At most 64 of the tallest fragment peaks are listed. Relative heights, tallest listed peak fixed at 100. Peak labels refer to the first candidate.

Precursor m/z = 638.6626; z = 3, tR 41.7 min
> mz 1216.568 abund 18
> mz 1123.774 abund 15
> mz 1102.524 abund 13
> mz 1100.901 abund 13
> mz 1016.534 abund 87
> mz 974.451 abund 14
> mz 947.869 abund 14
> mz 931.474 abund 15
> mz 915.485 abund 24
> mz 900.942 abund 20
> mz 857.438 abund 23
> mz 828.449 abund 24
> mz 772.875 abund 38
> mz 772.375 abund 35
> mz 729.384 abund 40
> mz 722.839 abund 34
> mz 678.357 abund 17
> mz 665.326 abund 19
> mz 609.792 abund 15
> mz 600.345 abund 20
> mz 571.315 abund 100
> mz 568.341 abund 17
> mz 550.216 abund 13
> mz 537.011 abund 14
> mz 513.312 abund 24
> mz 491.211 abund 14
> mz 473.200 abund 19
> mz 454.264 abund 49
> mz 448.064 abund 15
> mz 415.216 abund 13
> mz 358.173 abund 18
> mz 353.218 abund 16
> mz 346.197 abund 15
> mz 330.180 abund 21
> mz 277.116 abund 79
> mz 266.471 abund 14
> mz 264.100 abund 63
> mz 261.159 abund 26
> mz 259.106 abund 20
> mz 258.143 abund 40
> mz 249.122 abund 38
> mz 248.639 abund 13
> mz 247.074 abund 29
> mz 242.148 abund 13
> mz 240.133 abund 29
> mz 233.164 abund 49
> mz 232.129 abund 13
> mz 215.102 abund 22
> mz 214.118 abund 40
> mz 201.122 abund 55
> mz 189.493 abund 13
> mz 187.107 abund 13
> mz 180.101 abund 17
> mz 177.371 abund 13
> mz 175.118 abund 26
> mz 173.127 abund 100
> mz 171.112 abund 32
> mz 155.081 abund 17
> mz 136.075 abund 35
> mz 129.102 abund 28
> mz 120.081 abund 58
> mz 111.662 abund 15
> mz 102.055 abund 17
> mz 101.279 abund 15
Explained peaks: 175.118 y1 +R, 571.315 y5, 1102.524 y9, 1216.568 y10 +N, 665.326 y11++ +I, 722.839 y12++ +D, 772.375 y13++ +V, 900.942 y16++ +GSL, 171.112 b2 +IG, 258.143 b3 +S, 240.133 b3-H2O, 353.218 b4-H2O, 415.216 internal-SLVD, 102.055 E immonium, 772.875 y13++ M+1
Proposed sequence: IGSLVDINQC[Carbamidomethyl]KDPEGLR (very high)
Modifications: carbamidomethylation on C10
Molecular formula: C80H136N24O28S
Theoretical neutral mass: 1912.9677 Da
Backbone bonds with an ion: 10 of 16
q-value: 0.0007
Stretches of unproven order: Q9-D12, P13-L16

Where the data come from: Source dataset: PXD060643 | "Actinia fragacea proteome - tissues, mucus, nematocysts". Species sampled: Actinia fragacea. Conditions of this sample: extract: SDT buffer protein extract, trypsin digest. The protease used was trypsin. MS/MS acquired on Q Exactive HF.